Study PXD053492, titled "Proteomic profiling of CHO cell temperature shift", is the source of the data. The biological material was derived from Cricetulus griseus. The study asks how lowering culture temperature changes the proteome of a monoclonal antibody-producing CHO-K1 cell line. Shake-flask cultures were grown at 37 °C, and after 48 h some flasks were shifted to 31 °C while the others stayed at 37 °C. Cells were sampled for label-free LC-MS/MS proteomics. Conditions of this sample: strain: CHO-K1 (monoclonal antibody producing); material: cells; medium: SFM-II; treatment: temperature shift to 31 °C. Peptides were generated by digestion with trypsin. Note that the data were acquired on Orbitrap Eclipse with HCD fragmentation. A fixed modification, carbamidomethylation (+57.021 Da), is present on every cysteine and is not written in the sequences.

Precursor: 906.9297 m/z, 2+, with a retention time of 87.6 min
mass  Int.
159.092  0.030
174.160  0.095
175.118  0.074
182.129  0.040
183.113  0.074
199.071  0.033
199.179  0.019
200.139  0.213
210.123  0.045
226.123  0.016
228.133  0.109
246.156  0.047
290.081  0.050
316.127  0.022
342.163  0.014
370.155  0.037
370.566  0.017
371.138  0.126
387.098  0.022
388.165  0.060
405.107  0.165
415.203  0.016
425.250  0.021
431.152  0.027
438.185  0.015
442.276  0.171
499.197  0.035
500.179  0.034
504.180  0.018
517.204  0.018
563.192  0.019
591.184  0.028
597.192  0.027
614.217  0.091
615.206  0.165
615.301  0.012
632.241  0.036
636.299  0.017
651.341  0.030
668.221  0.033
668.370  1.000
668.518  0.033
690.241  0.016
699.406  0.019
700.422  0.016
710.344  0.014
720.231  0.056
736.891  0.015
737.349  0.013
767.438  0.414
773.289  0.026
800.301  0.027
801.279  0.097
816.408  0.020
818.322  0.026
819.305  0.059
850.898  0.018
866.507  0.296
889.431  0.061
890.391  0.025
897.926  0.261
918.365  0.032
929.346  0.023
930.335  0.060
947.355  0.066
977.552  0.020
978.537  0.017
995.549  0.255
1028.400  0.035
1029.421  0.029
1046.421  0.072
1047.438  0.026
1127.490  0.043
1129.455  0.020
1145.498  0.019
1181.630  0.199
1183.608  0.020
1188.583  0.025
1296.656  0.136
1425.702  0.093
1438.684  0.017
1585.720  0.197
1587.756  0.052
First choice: QVCEDWEVVPEPVAR (0.99)
Chemical formula: C79H121N21O26S
Monoisotopic mass: 1811.8512 Da
Mass error: -3.5 ppm
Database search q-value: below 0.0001
Neutral mass: 1811.845 Da
Order taken from the database: Q1-V2, P10-E11, P12-V13
Fragment ions: 668.370 y6, 767.438 y7, 866.507 y8, 897.926 precursor-H2O(2+), 995.549 y9, 200.139 a2, 1181.630 y10, 1585.720 y13, 442.276 y4, 405.107 internal CED, 615.206 b5-NH3, 1296.656 y11, 371.138 b3-NH3, 228.133 b2, 801.279 b6-NH3, 1425.702 y12, 614.217 b5-H2O, 175.118 y1, 1046.421 b8, 947.355 b7, 388.165 b3, 930.335 b7-NH3, 290.081 internal CE, 246.156 y2, 210.123 b2-H2O, 1127.490 b9-H2O, 370.155 b3-H2O, 632.241 b5, 499.197 b4-H2O, 1028.400 b8-H2O, 500.179 b4-NH3, 651.341 y6-NH3, 159.092 Imm-W, 591.184 internal CEDW, 800.301 b6-H2O, 818.322 b6, 929.346 b7-H2O, 387.098 internal CED-H2O, 316.127 internal WE, 425.250 y4-NH3, 977.552 y9-H2O, 1145.498 b9, 517.204 b4, 978.537 y9-NH3